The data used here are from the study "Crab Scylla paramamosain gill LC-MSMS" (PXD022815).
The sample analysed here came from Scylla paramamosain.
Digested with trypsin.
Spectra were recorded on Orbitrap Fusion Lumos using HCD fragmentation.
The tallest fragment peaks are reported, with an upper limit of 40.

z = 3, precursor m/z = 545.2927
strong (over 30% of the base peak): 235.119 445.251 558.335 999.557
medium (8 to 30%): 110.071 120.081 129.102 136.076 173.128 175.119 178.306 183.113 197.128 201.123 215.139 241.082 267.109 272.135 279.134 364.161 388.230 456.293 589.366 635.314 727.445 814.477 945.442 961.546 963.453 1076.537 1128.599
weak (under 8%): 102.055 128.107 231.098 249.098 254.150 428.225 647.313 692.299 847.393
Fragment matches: y1+ +R (175.119) | y3+ +VN (388.230) | y4+ +G (445.251) | y5+ +I (558.335) | y10+ (999.557) | y11+ +E (1128.599) | b2+ +VT (201.123) | b6+ (635.314) | b10+ (963.453) | b11+ +I (1076.537) | y2-NH3+ (272.135) | y4-NH3+ (428.225) | b2-H2O+ (183.113) | b3-H2O+ (254.150) | b10-H2O+ (945.442) | a2+ (173.128) | int PH (235.119) | int HE-H2O (249.098) | int HE (267.109) | int PHE (364.161) | imm E (102.055) | imm H (110.071)
Best candidate: VTAPHEPSSGIIGVNR (prob. 99%)
PTMs: none
Elemental formula: C70H116N22O23
Bond coverage: 8 of 15
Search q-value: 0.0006
Protein's organism: Scylla paramamosain
Observed mass: 1632.856 Da